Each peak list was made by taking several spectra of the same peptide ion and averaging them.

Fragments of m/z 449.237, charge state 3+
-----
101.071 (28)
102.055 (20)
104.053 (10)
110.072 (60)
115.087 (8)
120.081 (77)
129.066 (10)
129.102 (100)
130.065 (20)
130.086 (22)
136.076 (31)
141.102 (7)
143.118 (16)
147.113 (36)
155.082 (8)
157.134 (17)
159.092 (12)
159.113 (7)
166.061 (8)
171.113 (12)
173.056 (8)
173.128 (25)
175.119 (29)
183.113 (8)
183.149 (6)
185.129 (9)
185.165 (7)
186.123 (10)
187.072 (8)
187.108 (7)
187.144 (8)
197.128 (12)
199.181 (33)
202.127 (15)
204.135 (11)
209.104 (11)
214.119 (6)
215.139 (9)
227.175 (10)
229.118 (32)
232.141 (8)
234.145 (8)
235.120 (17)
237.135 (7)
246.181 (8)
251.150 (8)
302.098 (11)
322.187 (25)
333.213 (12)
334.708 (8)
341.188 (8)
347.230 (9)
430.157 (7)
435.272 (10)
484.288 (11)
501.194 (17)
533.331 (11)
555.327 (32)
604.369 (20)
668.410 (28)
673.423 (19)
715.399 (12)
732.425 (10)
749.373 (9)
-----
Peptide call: DGEQALQASLSVK
Match probability: 0.99
PTMs: none; Elemental formula: C56H96N16O22; Monoisotopic mass: 1344.6885 Da; Share of listed intensity explained: 30%; Cleavages seen: 10 of 12; From protein: 2-isopropylmalate synthase (leuA, P09151); Protein positions: 14-26; Organism: Escherichia coli
Interpreted peaks: y1-H2O = 129.10, y1 = 147.11, immonium Q = 101.07, y1-NH3 = 130.09, y6 = 604.37, immonium E = 102.06, b5 = 501.19, y7-NH3 = 715.40, y3 = 333.21, y5 = 533.33, b3 = 302.10, y7 = 732.43, y4-NH3++ = 215.14, y2 = 246.18, b2 = 173.06, b4 = 430.16

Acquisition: The specimen is from Escherichia coli. For these spectra the fragmentation method was HCD.